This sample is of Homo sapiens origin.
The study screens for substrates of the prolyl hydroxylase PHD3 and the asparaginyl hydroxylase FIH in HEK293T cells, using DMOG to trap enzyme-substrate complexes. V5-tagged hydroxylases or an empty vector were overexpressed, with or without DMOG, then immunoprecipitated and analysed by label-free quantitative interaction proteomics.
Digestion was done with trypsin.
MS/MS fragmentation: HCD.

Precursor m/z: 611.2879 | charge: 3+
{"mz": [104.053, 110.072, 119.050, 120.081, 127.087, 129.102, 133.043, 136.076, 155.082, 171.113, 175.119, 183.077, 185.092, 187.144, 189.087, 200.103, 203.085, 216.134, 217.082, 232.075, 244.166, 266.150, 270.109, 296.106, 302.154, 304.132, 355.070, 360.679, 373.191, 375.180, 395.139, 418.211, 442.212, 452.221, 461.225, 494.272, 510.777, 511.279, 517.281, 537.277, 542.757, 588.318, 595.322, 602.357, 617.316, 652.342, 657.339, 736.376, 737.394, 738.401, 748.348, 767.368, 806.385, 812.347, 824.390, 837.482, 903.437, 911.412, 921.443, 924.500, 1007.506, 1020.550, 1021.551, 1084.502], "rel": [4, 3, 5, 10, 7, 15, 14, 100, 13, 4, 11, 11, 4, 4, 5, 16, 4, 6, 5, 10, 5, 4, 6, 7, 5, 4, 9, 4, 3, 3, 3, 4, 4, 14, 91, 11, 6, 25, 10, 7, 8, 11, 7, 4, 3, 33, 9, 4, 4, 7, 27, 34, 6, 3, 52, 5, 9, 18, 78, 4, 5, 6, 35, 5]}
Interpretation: SKAMVAC(cam)YPGN(deam)GTGYVR - 99%
PTMs: carbamidomethylation on C7 and deamidation on N11 | Formula: C78H122N22O25S2 | Calculated monoisotopic mass: 1830.8393 Da | Mass error: +1.4 ppm | Share of listed intensity explained: 72% | Bond coverage: 12 of 16 | Organism: Homo sapiens | Neutral mass: 1830.842 Da | Residues whose order the peaks leave open: S1-K2, A3-M4, G14-V16
Ions assigned: imm Y at 136.076, y(9)++ at 461.225, y(9) at 921.443, y(8) at 824.390, y(7) at 767.368, y(6) at 652.342, b(7) at 748.348, b(8) at 911.412, y(9)-H2O++ at 452.221, imm C(cam) at 133.043, int PG at 155.082, b(6) at 588.318, y(4) at 494.272, y(1) at 175.119, b(5) at 517.281, int AC(cam) at 232.075, y(9)-H2O at 903.437, y(10)++ at 542.757, y(5) at 595.322, int PG-CO at 127.087, int PGN(deam) at 270.109, b(2) at 216.134, y(8)-H2O at 806.385, y(10) at 1084.502, int AMV at 302.154, b(4) at 418.211, int AM at 203.085, imm M at 104.053, int VA at 171.113, int AC(cam)Y at 395.139, y(7)-H2O++ at 375.180, int AMVA at 373.191